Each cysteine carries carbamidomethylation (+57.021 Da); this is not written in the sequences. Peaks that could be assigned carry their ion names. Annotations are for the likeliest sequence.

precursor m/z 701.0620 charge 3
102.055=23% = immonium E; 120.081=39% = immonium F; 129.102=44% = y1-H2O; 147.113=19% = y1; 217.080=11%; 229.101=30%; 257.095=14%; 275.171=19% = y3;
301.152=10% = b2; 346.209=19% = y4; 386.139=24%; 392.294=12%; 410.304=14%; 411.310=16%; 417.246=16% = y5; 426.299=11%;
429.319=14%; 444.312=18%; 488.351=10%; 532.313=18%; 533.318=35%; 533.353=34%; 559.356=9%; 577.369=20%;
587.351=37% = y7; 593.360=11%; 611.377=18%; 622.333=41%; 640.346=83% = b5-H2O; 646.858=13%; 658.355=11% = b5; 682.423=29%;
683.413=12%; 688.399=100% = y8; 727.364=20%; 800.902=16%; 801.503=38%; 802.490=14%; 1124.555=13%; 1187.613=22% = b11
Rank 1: [+43.0058]-KEPLFGISTGNLITGLAAGAK (90%)
Mods: carbamylation on the N-terminus
Theoretical neutral mass: 2100.1579 Da
Precursor mass error: +3.0 ppm
Protein match: Carbamoyl-phosphate synthase [ammonia], mitochondrial (CPS1, P31327)
Measured neutral mass: 2100.164 Da
Order not shown by the fragments: K1-E2, P3-F5, G6-N11, G15-L16, G19-A20

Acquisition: The sample was prepared from Homo sapiens. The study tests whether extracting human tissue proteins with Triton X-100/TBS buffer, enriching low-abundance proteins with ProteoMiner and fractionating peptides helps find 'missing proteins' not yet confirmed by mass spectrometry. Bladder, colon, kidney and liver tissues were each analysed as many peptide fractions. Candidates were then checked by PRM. Conditions of this sample: material: liver tissue; method: LC-MS/MS, Q Exactive HF. Digestion was done with trypsin. The experiment used HCD for fragmentation.